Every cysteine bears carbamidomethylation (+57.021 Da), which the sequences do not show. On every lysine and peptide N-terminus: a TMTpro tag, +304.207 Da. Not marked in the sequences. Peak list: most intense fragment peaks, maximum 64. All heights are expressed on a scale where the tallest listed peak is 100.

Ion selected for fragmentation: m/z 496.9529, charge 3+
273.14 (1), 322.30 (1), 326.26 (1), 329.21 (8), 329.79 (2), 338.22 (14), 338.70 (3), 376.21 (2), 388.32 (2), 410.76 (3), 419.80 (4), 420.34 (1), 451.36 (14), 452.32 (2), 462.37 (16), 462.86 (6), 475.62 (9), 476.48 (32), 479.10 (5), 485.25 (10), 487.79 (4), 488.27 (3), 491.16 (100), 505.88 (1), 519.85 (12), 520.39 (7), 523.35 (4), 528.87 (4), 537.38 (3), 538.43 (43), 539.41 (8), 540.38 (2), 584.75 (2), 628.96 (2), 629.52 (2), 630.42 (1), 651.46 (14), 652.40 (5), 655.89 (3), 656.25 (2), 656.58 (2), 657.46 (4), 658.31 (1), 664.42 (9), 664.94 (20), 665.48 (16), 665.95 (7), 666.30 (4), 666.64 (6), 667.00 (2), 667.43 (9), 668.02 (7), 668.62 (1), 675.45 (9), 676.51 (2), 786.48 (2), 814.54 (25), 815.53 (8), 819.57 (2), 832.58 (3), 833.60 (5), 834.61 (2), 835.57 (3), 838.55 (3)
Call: AFQYHSK 0.99
Modifications: only the fixed ones
Molecular formula: C57[13C]14H107N13[15N]4O17
Explained intensity: 60%
Backbone bonds with an ion: 5 of 6
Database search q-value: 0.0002
Interpreted peaks: y1+ +K (451.36), y2+ +S (538.43), y3+ +H (675.45), y3++ (338.22), y4+ +Y (838.55), y4++ (419.80), b2+ +AF (523.35), b3+ +Q (651.46), b4+ +Y (814.54), b5++ +H (476.48), b6++ +S (519.85), y3-H2O+ (657.46), p-H2O+++ (491.16), y1+ isotope (452.32), y2+ isotope (539.41), b3+ isotope (652.40), y3-H2O+ isotope (658.31), y3+ isotope (676.51), b4+ isotope (815.53)

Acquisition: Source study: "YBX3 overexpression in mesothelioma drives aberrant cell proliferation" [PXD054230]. The specimen is from Homo sapiens. Sample conditions: material: cultured cells; extract: OOPS interface (RNA-bound proteins); mixed conditions: mesothelioma patient-derived cell lines 7T, 8T, 13T and healthy primary control cells. Enzymatic digestion was performed using trypsin. Instrument used: Orbitrap Fusion Lumos. Fragmentation used: CID. The fragment scans are low resolution (about ±0.5 m/z).